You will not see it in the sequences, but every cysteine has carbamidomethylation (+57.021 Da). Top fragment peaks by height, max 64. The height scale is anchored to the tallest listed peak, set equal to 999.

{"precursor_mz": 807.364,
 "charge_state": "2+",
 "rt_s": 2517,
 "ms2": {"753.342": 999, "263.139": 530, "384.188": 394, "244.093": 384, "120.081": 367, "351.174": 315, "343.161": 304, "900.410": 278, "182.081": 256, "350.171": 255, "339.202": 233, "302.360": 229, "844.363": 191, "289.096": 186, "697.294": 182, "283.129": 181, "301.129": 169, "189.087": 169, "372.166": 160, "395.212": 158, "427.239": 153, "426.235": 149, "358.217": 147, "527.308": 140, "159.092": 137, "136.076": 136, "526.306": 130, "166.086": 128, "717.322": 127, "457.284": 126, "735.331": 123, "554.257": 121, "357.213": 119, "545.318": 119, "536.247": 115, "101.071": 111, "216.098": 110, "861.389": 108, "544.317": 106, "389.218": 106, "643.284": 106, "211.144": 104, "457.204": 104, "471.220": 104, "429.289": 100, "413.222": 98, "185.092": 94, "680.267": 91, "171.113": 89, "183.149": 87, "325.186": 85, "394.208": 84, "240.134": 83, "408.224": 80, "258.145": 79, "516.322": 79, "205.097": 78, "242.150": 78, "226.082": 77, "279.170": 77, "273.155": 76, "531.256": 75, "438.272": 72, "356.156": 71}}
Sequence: NEVNWAFPTGQSTY, confident, 99%
Molecular formula: C73H100N18O24
Explained intensity: 46%
Stretches of unproven order: N1-E2, P8-S12
Fragment matches:
- 182.081: y1+
- 283.129: y2+
- 753.342: y7+
- 900.410: y8+
- 244.093: b2+
- 343.161: b3+
- 457.204: b4+
- 643.284: b5+
- 861.389: b7+
- 735.331: y7-H2O+
- 226.082: b2-H2O+
- 697.294: b6-NH3+
- 844.363: b7-NH3+
- 216.098: a2+
- 372.166: internal NWA
- 384.188: internal PTGQ
- 471.220: internal PTGQS
- 101.071: imm. Q
- 120.081: imm. F
- 136.076: imm. Y
- 159.092: imm. W

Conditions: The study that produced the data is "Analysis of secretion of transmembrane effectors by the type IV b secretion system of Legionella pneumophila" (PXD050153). Species: Legionella pneumophila. Protease for the digest: trypsin. Mass spectrometer: Q Exactive. Fragmentation method: HCD.